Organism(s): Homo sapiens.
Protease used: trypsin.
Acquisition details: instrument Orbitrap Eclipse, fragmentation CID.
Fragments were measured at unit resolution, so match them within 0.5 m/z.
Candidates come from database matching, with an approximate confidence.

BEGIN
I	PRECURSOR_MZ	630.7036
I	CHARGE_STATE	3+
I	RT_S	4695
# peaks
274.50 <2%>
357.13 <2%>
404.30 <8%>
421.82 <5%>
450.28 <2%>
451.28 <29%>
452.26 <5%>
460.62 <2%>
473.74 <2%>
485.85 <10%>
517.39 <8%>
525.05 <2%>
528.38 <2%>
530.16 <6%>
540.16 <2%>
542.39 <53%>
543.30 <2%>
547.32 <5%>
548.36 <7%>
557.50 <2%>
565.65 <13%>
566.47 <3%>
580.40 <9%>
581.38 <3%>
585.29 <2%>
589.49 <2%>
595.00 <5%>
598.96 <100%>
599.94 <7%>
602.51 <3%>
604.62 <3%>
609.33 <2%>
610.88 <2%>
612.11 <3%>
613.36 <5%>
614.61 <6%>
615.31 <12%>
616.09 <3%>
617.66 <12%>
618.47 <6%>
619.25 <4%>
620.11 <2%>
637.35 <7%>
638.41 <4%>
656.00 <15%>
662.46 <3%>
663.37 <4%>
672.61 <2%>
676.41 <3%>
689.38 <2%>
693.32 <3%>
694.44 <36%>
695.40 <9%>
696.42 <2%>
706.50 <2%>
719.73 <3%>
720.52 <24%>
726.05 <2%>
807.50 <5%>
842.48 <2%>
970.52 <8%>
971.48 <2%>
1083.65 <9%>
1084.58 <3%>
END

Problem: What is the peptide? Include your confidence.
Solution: [TMTpro]-YGLGFQIIGGEK[TMTpro] (confidence 0.99)

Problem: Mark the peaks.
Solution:
404.30  y5++
451.28  y1+
452.26  y1+ iso1
485.85  b6++
525.05  y7++
542.39  b7++
580.40  y2+
581.38  y2+ iso1
637.35  y3+
656.00  b10++
676.41  y4-H2O+
694.44  y4+
720.52  b11++
807.50  y5+
842.48  b5+
970.52  b6+
971.48  b6+ iso1
1083.65  b7+
1084.58  b7+ iso1

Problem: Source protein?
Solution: Tyrosine-protein phosphatase non-receptor type 13 (PTPN13, Q12923), residues 1102 to 1113.

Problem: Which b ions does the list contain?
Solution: b5, b6, b7, b10 and b11.

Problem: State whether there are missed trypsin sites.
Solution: The peptide contains none.

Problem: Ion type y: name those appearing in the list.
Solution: y1, y2, y3, y4, y5 and y7.